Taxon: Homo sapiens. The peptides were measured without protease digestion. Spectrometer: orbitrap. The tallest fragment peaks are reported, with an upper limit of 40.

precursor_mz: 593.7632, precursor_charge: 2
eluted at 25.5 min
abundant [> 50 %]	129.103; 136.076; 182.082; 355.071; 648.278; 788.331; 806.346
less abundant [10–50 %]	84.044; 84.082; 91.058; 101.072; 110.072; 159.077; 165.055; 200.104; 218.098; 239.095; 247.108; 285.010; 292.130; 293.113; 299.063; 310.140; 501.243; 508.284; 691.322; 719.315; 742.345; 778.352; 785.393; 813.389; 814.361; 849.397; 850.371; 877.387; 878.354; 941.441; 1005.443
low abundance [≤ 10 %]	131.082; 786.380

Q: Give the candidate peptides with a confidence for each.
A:
* RASGEM[Oxidation]ASAQY [very high, 99%]

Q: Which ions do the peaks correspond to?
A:
182.082: y(1)
310.140: y(2)
501.243: b(5)
648.278: b(6)
719.315: b(7)
806.346: b(8)
877.387: b(9)
1005.443: b(10)
292.130: y(2)-H2O
293.113: y(2)-NH3
742.345: b(8)-CH4SO
788.331: b(8)-H2O
813.389: b(9)-CH4SO
941.441: b(10)-CH4SO
691.322: a(7)
778.352: a(8)
131.082: int(AS-CO)
159.077: int(AS)
200.104: int(AQ)
84.044: E-H2O immonium
101.072: Q immonium
136.076: Y immonium